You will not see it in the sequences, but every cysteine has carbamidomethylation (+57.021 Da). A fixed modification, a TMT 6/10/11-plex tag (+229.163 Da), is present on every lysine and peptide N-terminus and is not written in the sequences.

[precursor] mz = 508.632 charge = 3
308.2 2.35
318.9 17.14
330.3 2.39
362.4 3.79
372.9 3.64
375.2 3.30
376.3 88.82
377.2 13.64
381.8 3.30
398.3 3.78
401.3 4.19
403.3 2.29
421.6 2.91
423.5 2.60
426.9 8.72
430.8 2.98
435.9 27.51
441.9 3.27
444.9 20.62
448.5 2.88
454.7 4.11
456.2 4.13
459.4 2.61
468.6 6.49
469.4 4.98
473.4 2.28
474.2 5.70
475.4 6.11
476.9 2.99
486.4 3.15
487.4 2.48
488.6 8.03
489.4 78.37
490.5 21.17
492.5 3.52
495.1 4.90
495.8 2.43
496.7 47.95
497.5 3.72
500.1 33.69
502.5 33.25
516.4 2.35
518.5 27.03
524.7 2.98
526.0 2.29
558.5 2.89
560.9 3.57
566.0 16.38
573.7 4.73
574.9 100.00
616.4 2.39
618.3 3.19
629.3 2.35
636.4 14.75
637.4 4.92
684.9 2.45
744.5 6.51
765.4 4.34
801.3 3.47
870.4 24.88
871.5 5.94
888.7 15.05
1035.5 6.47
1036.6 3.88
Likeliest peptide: LSQADGSFLK [near certain]
Formula: C63[13C]8H116N14[15N]2O20
Calculated mass: 1522.8761 Da
Protein: Utrophin (UTRN, P46939)
Location: 2046-2055
Organism: Homo sapiens
Observed mass: 1522.874 Da
Residues the ladder does not order: L1-A4
Marked peaks: 376.3 (y1); 489.4 (y2); 636.4 (y3); 318.9 (y3++); 629.3 (b4); 744.5 (b5); 801.3 (b6); 888.7 (b7); 444.9 (b7++); 1035.5 (b8); 518.5 (b8++); 574.9 (b9++); 870.4 (b7-H2O); 435.9 (b7-H2O++); 566.0 (b9-H2O++); 502.5 (p-H2O+++); 377.2 (y1 13C); 490.5 (y2 13C); 637.4 (y3 13C); 871.5 (b7-H2O 13C); 1036.6 (b8 13C)

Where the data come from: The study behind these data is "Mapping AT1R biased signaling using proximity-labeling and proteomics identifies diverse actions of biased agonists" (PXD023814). The sample was taken from Homo sapiens. Experimental condition: material: cells (streptavidin-enriched proximity-labeled proteins); genotype: doxycycline-inducible AT1R-APEX overexpression; extract: biotin-streptavidin enrichment; method: TMT multiplexed labeling, Orbitrap. Digestion: trypsin. Method used for fragmentation: CID. Fragments were measured at unit resolution, so match them within 0.5 m/z.